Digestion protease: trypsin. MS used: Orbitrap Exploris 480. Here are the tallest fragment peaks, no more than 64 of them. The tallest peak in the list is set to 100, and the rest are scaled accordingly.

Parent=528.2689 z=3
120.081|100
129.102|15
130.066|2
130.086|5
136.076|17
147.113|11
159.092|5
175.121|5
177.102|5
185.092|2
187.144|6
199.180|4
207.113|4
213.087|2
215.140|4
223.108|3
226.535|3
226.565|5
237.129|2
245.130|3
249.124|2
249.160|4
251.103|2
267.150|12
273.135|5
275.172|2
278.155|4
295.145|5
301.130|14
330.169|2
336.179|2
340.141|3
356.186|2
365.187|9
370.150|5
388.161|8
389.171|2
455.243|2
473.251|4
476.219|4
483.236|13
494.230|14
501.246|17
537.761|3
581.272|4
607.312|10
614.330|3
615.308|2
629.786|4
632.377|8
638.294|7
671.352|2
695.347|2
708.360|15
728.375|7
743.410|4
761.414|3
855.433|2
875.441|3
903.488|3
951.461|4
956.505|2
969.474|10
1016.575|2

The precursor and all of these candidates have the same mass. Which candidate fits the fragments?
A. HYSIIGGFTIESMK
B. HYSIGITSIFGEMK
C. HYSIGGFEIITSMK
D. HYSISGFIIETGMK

A, which is HYSIIGGFTIESMK.

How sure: 99%
Peak identities: 147.113 -> y1; 278.155 -> y2; 365.187 -> y3; 494.230 -> y4; 607.312 -> y5; 708.360 -> y6; 855.433 -> y7; 969.474 -> y9; 301.130 -> b2; 388.161 -> b3; 501.246 -> b4; 614.330 -> b5; 671.352 -> b6; 336.179 -> b6++; 728.375 -> b7; 875.441 -> b8; 129.102 -> y1-H2O; 130.086 -> y1-NH3; 476.219 -> y4-H2O; 951.461 -> y9-H2O; 370.150 -> b3-H2O; 483.236 -> b4-H2O; 273.135 -> a2; 473.251 -> a4; 187.144 -> int TI-CO; 215.140 -> int TI; 223.108 -> int YS-CO; 249.124 -> int FT; 251.103 -> int YS; 330.169 -> int IES; 120.081 -> imm(F); 136.076 -> imm(Y)